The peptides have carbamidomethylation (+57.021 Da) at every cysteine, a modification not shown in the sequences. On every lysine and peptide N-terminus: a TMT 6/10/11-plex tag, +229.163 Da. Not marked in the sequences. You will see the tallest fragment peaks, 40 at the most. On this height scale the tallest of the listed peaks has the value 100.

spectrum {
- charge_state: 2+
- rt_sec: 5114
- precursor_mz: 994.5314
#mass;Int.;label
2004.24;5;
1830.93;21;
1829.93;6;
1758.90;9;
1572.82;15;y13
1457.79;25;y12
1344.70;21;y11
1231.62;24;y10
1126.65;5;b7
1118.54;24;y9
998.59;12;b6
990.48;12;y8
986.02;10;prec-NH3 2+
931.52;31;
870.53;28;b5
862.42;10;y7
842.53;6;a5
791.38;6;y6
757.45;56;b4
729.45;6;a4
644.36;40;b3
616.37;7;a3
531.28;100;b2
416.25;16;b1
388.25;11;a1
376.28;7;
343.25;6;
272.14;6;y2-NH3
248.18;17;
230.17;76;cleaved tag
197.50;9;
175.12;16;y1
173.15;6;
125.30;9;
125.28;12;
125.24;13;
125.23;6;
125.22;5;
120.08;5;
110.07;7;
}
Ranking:
  WDILIQQATQCLNR	99%
Theoretical neutral mass: 1987.0512 Da
Share of listed intensity explained: 75%
Cleavages seen: 9 of 13
Observed mass: 1987.048 Da

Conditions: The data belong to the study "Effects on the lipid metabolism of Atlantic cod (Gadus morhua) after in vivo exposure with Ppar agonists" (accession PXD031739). The sample was prepared from Gadus morhua. Recorded for this sample: material: liver. Proteins were cut into peptides with trypsin. The fragmentation method was HCD, and the measurements were made on Q Exactive.